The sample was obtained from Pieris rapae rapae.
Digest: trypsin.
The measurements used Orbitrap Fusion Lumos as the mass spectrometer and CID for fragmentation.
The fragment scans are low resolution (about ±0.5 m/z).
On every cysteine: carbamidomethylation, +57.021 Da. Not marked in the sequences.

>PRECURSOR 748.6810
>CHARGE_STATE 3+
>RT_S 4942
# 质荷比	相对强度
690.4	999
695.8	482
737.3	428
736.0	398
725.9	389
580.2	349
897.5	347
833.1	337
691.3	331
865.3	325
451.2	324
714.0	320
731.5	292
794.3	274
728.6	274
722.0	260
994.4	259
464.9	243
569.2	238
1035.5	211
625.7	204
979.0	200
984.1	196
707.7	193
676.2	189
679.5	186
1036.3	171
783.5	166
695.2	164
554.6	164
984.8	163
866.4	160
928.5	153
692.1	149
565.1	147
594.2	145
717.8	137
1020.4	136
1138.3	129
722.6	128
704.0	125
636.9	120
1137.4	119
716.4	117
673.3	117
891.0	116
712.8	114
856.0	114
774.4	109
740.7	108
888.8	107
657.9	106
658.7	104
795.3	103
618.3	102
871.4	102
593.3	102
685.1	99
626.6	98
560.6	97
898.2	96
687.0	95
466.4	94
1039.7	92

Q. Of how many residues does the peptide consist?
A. Residue count: 19.

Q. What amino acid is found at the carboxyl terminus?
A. The residue is arginine (R).

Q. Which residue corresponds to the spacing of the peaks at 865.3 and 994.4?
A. gap=129.1; residue=glutamate (E); residue mass=129.0

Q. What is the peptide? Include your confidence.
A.
  NYGEDKDESVIEADVEYLR	high, 99%

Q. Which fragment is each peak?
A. y3 at 451.2; y4 at 580.2; y5 at 679.5; y6 at 794.3; y7 at 865.3; y8 at 994.4; y15^2+ at 891.0; y17^2+ at 984.1; b10 at 1137.4; b10^2+ at 569.2; b11^2+ at 625.7; b12^2+ at 690.4; b13^2+ at 725.9; b14^2+ at 783.5; b16^2+ at 897.5; b17^2+ at 979.0; b18^2+ at 1035.5; b15^2+ or y14^2+ at 833.1; y6 13C at 795.3; y7 13C at 866.4